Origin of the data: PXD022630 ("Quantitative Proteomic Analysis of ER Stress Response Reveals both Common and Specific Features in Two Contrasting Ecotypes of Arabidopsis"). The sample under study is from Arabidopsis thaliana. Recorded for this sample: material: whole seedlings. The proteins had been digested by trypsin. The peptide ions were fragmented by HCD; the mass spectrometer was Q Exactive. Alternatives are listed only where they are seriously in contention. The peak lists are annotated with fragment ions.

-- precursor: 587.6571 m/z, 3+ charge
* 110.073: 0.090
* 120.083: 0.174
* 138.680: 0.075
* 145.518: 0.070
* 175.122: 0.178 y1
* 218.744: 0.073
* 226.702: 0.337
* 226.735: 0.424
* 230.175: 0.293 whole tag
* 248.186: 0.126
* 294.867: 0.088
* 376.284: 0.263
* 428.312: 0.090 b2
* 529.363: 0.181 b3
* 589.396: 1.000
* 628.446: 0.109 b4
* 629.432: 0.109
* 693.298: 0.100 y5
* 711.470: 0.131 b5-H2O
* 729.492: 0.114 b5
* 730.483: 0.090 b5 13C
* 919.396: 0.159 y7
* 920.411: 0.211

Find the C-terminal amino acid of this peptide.
The residue is arginine (R).

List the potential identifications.
[TMT6plex]-VVTVTLPEEEMER - very high, 99%

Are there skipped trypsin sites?
There are none.

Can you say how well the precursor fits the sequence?
That is an error of +15.1 ppm, since the calculated m/z is 587.6482.

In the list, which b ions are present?
b2, b3, b4 and b5.

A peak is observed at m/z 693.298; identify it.
Identity of m/z 693.298: y5 - the last 5 residues (EEMER), charge 1+.